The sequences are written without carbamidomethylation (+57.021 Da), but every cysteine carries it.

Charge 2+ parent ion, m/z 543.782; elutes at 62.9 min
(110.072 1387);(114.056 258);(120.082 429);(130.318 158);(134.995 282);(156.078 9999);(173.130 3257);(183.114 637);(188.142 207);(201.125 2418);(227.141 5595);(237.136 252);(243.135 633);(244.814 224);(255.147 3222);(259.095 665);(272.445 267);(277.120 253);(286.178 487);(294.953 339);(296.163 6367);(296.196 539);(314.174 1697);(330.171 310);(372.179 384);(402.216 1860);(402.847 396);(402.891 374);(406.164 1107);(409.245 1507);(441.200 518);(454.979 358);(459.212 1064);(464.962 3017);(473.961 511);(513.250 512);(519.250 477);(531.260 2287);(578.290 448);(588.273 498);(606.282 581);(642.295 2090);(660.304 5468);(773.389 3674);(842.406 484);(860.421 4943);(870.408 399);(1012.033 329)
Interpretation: (+42.01)-ALSLEEFVH, secure
Modified residues: acetylation on the N-terminus
Intensity explained: 87%
From protein: Protein THEMIS (THEMIS, Q8N1K5)
Location: 2-10
Residues the ladder does not order: none
Peak annotations: 156.078 = y1; 255.147 = y2; 402.216 = y3; 531.260 = y4; 660.304 = y5; 773.389 = y6; 860.421 = y7; 114.056 = b1; 227.141 = b2; 314.174 = b3; 237.136 = y2-H2O; 513.250 = y4-H2O; 642.295 = y5-H2O; 842.406 = y7-H2O; 296.163 = b3-H2O; 409.245 = b4-H2O; 286.178 = a3; 173.130 = internal-LS-CO; 183.114 = internal-LS-H2O; 201.125 = internal-LS; 243.135 = internal-LE; 259.095 = internal-EE; 277.120 = internal-EF; 330.171 = internal-SLE; 372.179 = internal-LEE; 406.164 = internal-EEF; 459.212 = internal-SLEE; 519.250 = internal-LEEF; 110.072 = imm(H); 120.082 = imm(F)

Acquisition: In terms of species, the sample is from Homo sapiens. The fragmentation method was HCD.